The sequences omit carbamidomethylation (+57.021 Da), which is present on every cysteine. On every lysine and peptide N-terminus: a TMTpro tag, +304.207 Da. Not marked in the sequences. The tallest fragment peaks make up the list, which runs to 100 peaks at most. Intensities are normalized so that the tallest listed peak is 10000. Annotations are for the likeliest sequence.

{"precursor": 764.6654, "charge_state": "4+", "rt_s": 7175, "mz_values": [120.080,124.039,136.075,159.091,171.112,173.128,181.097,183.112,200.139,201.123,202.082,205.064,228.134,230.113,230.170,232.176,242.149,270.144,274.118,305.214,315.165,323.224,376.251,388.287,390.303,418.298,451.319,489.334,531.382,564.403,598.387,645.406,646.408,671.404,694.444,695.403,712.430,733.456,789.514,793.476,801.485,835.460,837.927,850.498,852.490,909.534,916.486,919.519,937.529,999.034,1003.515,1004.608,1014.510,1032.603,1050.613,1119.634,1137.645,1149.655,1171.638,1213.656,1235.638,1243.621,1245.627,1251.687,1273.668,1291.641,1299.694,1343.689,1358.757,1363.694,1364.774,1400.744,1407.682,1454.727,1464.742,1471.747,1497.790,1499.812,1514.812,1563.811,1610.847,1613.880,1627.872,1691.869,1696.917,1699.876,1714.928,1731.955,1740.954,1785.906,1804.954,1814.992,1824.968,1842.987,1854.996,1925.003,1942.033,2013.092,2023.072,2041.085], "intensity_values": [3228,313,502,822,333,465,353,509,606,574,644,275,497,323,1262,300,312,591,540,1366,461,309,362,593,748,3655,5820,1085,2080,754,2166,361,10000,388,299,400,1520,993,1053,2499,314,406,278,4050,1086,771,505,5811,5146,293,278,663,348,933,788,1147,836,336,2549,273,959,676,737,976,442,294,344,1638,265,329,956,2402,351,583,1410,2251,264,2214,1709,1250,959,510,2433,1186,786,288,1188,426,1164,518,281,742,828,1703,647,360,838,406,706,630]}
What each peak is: none
Proposed peptide: not identified
Precursor neutral mass: 3054.632 Da

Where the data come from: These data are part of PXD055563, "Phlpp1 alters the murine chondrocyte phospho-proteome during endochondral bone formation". Species of origin: Mus musculus. Recorded for this sample: material: chondrocytes; extract: total protein (unenriched); fraction: 10. The digest was prepared with trypsin. The data come from Orbitrap Fusion Lumos.